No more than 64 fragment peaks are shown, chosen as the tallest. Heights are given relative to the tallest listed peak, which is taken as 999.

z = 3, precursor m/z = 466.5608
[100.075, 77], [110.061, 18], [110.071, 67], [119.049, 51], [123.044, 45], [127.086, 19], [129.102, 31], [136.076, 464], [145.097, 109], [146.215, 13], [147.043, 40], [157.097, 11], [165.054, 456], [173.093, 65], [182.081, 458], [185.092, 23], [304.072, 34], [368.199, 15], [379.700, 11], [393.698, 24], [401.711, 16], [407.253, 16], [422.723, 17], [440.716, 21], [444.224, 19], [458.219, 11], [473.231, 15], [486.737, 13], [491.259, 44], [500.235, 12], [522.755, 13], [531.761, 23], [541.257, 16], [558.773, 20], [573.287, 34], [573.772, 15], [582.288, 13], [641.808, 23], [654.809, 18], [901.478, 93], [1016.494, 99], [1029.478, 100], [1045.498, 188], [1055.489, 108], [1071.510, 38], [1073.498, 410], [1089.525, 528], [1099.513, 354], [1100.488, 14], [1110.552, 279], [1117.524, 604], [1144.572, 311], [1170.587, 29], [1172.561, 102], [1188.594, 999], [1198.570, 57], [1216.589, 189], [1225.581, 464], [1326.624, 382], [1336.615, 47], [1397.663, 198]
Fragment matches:
imm Y	136.076
a2	145.097
b2	173.093
y1	182.081
b7^2	393.698
b8^2	458.219
y8^2	491.259
b9-17^2	500.235
y11-18^2	654.809
a10	1089.525
b10-18	1099.513
b10-17	1100.488
y9	1110.552
b10	1117.524
a11	1188.594
b11-18	1198.570
b11	1216.589
y10	1225.581
y11	1326.624
prec	1397.663
Assignment: ATDEGRRETTVY
Match probability: 99%
Calculated mass: 1396.6583 Da
Mass error: +1.6 ppm
Explained intensity: 66%
Bond coverage: 8 of 11
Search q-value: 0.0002
From protein: Surfeit locus protein 2 (SURF2, Q15527)
Location: 209-220
Precursor neutral mass: 1396.661 Da
Order taken from the database: G5-R7

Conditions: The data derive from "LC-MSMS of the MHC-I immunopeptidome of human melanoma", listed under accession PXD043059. This one is from Homo sapiens. The study maps the MHC class I immunopeptidome of human melanoma to identify tumor antigens for immunotherapy. HLA class I-bound peptides were immunopurified and sequenced by LC-MS/MS, and the peptides were identified against sample-specific databases built from RNA-sequencing. The deposited runs come from several melanoma samples (cell lines or tumor tissues), each injected once or twice, with no treatment groups. Recorded for this sample: extract: MHC class I immunoprecipitated peptides. Enzyme: none (no digestion step). The mass spectrometer was orbitrap.